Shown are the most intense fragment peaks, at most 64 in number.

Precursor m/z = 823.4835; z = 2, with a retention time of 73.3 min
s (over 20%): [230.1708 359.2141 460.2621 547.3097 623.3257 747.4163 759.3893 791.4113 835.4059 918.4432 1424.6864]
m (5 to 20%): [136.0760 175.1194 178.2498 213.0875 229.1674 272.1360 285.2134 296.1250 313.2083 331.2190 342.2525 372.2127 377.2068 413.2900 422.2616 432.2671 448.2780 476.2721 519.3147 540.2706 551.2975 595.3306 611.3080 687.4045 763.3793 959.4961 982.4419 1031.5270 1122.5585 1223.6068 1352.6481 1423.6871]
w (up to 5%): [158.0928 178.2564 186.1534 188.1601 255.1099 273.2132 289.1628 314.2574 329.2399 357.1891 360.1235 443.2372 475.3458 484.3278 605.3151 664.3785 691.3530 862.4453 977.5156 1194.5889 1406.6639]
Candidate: none found

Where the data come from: Source organism: Desulfitobacterium hafniense DCB-2. Sample details: strain: DCB-2; material: cells; extract: OFF-Gel peptide fraction; fraction: 01. Digestion of the proteins employed trypsin. Spectra from Orbitrap Fusion Lumos, fragmentation method HCD.